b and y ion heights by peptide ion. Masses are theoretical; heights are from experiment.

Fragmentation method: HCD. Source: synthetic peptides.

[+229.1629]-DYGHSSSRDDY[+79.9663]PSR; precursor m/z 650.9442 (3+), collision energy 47
[175.119, 85] (y1) / [262.151, 8] (y2) / [345.197, 60] (b1) / [351.674, 15] (b4 2+) /
[359.204, 21] (y3) / [395.190, 11] (b5 2+) / [508.260, 32] (b2) / [560.273, 6] (b8 2+) /
[565.282, 100] (b3) / [602.233, 45] (y4) / [617.786, 7] (b9 2+) / [675.300, 30] (b10 2+) /
[702.341, 13] (b4) / [717.260, 17] (y5) / [789.373, 5] (b5) / [832.287, 6] (y6)

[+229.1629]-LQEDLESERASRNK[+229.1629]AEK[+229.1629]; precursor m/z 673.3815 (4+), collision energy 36
[343.254, 7] (b1) / [376.276, 20] (y1) / [467.310, 2] (y4 2+) / [471.313, 3] (b2) /
[505.318, 5] (y2) / [506.647, 13] (y9 3+) / [524.332, 3] (y5 2+) / [548.623, 2] (b12 3+) /
[549.662, 2] (y10 3+) / [576.355, 3] (y3) / [578.672, 32] (y11 3+) / [586.638, 2] (b13 3+) /
[600.355, 4] (b3) / [621.686, 1] (y12 3+) / [645.898, 1] (y7 2+) / [659.381, 100] (y13 3+) /
[665.346, 8] (b9 2+) / [681.417, 8] (y8 2+) / [697.723, 6] (y14 3+) / [715.382, 42] (b4) /
[729.403, 3] (b15 3+) / [759.467, 2] (y9 2+) / [772.417, 5] (b16 3+) / [783.424, 6] (y16 3+) /
[828.466, 4] (b5) / [957.509, 7] (b6) / [1173.584, 2] (b8)

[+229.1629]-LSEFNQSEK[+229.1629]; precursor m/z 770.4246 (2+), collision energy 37
[343.254, 96] (b1) / [376.276, 98] (y1) / [430.286, 48] (b2) / [505.318, 36] (y2) /
[559.329, 100] (b3) / [592.350, 66] (y3) / [706.397, 43] (b4) / [720.409, 30] (y4) /
[820.440, 58] (b5) / [834.452, 54] (y5) / [948.499, 49] (b6) / [981.520, 47] (y6) /
[1035.531, 23] (b7) / [1110.563, 18] (y7) / [1164.573, 26] (b8) / [1197.595, 62] (y8)

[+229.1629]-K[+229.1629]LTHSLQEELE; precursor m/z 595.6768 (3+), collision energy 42
[148.060, 31] (y1) / [261.145, 14] (y2) / [294.218, 6] (b1 2+) / [350.760, 9] (b2 2+) /
[401.284, 39] (b3 2+) / [469.813, 70] (b4 2+) / [513.329, 100] (b5 2+) / [569.871, 31] (b6 2+) /
[587.428, 9] (b1) / [633.900, 21] (b7 2+) / [698.422, 8] (b8 2+) / [700.512, 4] (b2) /
[762.943, 1] (b9 2+) / [801.560, 6] (b3) / [938.619, 2] (b4) / [1025.651, 1] (b5)